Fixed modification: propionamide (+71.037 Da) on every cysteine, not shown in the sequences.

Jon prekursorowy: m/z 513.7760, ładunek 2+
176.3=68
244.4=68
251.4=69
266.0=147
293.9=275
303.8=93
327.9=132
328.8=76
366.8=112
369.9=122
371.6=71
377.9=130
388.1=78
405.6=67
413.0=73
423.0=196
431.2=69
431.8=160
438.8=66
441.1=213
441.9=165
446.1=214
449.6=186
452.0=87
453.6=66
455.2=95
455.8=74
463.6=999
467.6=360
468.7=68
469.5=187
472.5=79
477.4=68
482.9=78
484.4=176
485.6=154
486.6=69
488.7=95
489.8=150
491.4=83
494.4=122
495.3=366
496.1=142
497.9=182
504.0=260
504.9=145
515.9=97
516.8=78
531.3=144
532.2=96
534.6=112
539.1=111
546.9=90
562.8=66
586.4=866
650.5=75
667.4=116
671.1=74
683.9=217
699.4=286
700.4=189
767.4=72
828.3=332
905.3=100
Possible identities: {"TPELPENVK": 0.99}
Formula: C45H75N11O16
Calculated monoisotopic mass: 1025.5393 Da
Explained intensity: 31%
Bond coverage: 5 of 8
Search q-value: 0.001
Taxon: Desulfovibrio falkowii
Order taken from the database: P5-E6, N7-K9
Peak assignments: 463.6: y8^2+; 586.4: y5; 828.3: y7; 699.4: y6; 293.9: y5^2+; 441.1: b4; 667.4: b6

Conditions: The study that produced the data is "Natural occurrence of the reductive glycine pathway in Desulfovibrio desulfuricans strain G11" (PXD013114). Material from Desulfovibrio falkowii was analysed. Sample details: strain: G11 (DSM 7057); material: cells; medium: heterotrophic (acetate/H2/CO2/sulphate); time: late exponential phase. The digest was prepared with trypsin. Spectra were acquired by CID fragmentation; the instrument was LTQ Orbitrap. Fragment tolerance: 0.5 m/z.